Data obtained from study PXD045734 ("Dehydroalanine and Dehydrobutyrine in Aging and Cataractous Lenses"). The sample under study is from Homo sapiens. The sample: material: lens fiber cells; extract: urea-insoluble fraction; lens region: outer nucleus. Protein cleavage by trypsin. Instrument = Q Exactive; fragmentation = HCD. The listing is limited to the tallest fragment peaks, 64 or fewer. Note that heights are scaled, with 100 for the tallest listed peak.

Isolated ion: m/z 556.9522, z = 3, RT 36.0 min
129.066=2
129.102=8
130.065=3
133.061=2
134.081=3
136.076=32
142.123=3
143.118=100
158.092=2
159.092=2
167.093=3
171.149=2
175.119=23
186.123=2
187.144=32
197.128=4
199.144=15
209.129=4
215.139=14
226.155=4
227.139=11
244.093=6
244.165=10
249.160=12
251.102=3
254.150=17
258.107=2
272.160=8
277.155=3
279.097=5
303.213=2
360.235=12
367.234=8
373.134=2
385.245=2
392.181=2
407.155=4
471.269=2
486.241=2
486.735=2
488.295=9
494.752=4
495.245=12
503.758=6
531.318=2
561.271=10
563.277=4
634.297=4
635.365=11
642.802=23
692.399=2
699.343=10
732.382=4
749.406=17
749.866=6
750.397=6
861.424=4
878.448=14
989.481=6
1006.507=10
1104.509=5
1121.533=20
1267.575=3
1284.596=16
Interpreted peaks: 143.118 (a1), 136.076 (Y immonium), 187.144 (internal TI-CO), 642.802 (y10++), 175.119 (y1), 1121.533 (y9), 749.406 (y6), 254.150 (b2-H2O), 1284.596 (y10), 215.139 (internal TI), 878.448 (y7), 249.160 (internal IY-CO), 495.245 (y8-NH3++), 360.235 (y3), 635.365 (y5), 699.343 (y11++), 244.165 (a2), 561.271 (y9++), 1006.507 (y8), 488.295 (y4), 367.234 (b3-H2O), 272.160 (b2), 749.866 (y12++), 244.093 (internal DQ), 989.481 (y8-NH3), 503.758 (y8++), 279.097 (internal YD), 1104.509 (y9-NH3), 494.752 (y8-H2O++), 407.155 (internal YDQ), 197.128 (internal TI-H2O), 732.382 (y6-NH3), 861.424 (y7-NH3), 277.155 (internal IY), 251.102 (internal YD-CO), 1267.575 (y10-NH3), 303.213 (y2), 158.092 (y1-NH3), 258.107 (internal QE), 385.245 (b3), 471.269 (y4-NH3), 392.181 (internal IYD), 186.123 (internal GK), 373.134 (internal DQE)
Plausible peptides:
- (+57.02)-ITIYDQENFQGKR [85%]
Monoisotopic mass: 1667.8267 Da; Matched intensity: 85%; Bond coverage: 12 of 12; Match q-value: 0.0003; Order not fixed by the main ion series: none